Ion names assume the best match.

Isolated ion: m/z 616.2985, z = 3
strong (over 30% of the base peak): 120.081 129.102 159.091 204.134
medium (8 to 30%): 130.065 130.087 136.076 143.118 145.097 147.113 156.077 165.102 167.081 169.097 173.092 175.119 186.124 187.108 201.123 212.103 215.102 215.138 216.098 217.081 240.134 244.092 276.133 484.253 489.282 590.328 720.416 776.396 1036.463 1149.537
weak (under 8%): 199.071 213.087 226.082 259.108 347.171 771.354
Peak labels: 147.113 -> y1; 204.134 -> y2; 489.282 -> y4; 590.328 -> y5; 1036.463 -> y9; 1149.537 -> y10; 215.102 -> b2; 129.102 -> y1-H2O; 130.087 -> y1-NH3; 186.124 -> y2-H2O; 187.108 -> a2; 484.253 -> internal PNSGK; 159.091 -> imm W
First choice: VDPNSGKISDDETWVGK, probability 90%
Chemical formula: C79H123N21O30
Monoisotopic mass: 1845.8745 Da
Intensity explained: 49%
Backbone bonds with an ion: 7 of 16
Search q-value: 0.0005

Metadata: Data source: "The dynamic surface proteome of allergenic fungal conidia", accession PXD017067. Recorded for this sample: organism: Alternaria alternata; material: resting conidia. Digest: trypsin. The mass spectrometer was Q Exactive.